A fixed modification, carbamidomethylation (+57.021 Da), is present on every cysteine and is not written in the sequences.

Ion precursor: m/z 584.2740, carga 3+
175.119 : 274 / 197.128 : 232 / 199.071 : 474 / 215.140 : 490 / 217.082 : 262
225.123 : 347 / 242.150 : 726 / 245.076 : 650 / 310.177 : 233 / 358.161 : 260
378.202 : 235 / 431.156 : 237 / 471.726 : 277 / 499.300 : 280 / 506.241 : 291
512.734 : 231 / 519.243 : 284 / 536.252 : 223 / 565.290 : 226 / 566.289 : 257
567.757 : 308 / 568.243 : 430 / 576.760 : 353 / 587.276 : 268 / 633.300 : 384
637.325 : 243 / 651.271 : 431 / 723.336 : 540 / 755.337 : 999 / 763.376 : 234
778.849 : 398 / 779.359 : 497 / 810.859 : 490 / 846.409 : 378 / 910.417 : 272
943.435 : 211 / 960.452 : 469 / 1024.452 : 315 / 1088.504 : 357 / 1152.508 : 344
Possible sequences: {"LQDEIQNMKEEM[Oxidation]AR": "50%", "LQDEIQNM[Oxidation]KEEMAR": "45%"}
The site of the modification is ambiguous.
Species: Mus musculus
Peak labels for the leading candidate: y1 175.119 | internal DE-CO 217.082 | b2-NH3 225.123 | b2 242.150 | internal DE 245.076 | internal DEI 358.161 | y8++ 512.734 | y9-H2O++ 567.757 | y9-NH3++ 568.243 | y9++ 576.760 | y5-CH4SO 587.276 | y10++ 633.300 | y5 651.271 | y12-CH4SO++ 723.336 | y12++ 755.337 | y6 779.359 | y13-NH3++ 810.859 | y7-CH4SO 846.409 | y7 910.417 | y8-CH4SO 960.452 | y8 1024.452 | y9 1152.508

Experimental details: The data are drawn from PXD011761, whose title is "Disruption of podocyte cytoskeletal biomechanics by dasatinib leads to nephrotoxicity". Species sampled: Mus musculus. Conditions of this sample: strain: conditionally immortalized mouse podocyte line; material: differentiated podocytes (cultured cells); treatment: dasatinib; dose: 2 µM; time: 1 h treatment; extract: phosphotyrosine immunoprecipitation, in-gel trypsin digest. Digested with trypsin. Source instrument: Q Exactive.